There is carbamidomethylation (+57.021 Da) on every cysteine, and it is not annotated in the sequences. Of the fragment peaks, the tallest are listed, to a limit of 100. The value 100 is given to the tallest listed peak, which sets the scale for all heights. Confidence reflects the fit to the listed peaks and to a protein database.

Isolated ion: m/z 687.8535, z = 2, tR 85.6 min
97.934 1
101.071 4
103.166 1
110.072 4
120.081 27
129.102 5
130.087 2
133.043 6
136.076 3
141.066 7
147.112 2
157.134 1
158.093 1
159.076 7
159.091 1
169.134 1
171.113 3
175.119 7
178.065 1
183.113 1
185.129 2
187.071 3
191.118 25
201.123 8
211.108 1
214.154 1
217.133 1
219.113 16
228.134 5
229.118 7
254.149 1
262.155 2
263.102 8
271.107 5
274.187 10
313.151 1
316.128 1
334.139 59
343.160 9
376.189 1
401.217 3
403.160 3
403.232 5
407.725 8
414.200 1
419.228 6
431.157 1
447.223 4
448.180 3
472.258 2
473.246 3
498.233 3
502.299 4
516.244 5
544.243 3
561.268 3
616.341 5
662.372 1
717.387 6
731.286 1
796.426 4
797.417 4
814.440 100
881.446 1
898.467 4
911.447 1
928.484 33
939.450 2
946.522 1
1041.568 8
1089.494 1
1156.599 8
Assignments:
175.119 y1
274.187 y2
403.232 y3
502.299 y4
616.341 y5
717.387 y6
814.440 y7
407.725 y7++
928.484 y8
1041.568 y9
1156.599 y10
219.113 b2
334.139 b3
447.223 b4
561.268 b5
158.093 y1-NH3
796.426 y7-H2O
797.417 y7-NH3
316.128 b3-H2O
544.243 b5-NH3
191.118 a2
419.228 a4
201.123 int DL-CO
228.134 int LN
229.118 int DL
263.102 int FD
313.151 int NPT
343.160 int DLN
376.189 int FDL
120.081 immonium F
Top candidate: AFDLNPTNVEVR (confidence 99%)
Modified residues: none; Precursor mass error: -1.1 ppm; Protein: EF-hand domain-containing protein (NEMVEDRAFT_v1g236688, A7RVT6); Protein's organism: Nematostella vectensis

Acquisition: Sample: Nematostella vectensis. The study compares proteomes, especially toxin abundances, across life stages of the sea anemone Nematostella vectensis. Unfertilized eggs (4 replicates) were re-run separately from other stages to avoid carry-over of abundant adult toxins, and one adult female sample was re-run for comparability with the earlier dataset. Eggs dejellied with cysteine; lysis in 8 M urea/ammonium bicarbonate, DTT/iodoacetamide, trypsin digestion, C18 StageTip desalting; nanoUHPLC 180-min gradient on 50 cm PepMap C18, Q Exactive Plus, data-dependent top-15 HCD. Digestion: trypsin. The spectra were recorded with HCD fragmentation.